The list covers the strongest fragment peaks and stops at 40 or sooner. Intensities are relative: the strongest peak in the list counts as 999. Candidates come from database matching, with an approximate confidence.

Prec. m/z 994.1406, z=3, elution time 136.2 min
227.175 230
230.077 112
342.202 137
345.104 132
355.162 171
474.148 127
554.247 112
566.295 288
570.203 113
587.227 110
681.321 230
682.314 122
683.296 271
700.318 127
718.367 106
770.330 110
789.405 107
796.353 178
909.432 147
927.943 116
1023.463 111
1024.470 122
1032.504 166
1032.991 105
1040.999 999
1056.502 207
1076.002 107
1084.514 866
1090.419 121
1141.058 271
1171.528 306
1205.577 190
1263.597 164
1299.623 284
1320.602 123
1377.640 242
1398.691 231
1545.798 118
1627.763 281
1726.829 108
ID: LLDNDELSPEQVNDVKDFLDDYVER
Confidence: 99%
Also possible: none in contention
Chemical formula: C129H198N32O49
Calculated monoisotopic mass: 2979.3985 Da
Mass error: +0.5 ppm
Share of listed intensity explained: 76%
Backbone bonds with an ion: 17 of 24
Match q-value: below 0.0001
Observed mass: 2979.400 Da
Assignments:
mz,ion
227.18,b2
230.08,int(DN)
342.20,b3
345.10,int(DND)
355.16,int(PEQ)
474.15,int(DNDE)
554.25,b5-NH3
566.30,y4
681.32,y5
683.30,b6-NH3
700.32,b6
796.35,y6
909.43,y7
927.94,y15++
1041.00,y17++
1056.50,y8
1076.00,y18-NH3++
1084.51,y18++
1141.06,y19++
1171.53,y9
1205.58,y20++
1299.62,y10
1398.69,y11
1627.76,y13
1726.83,y14

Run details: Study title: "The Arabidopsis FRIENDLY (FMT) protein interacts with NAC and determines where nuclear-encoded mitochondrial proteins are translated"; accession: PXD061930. This one is from Arabidopsis thaliana. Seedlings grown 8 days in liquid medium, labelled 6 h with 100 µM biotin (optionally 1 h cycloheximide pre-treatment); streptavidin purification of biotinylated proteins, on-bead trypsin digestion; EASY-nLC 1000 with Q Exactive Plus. Conditions of this sample: material: seedlings; time: 8 days growth, 6 h biotin labelling; medium: liquid medium; extract: streptavidin-purified biotinylated proteins, on-bead trypsin digest. Digestion was done with trypsin. MS instrument: Q Exactive Plus.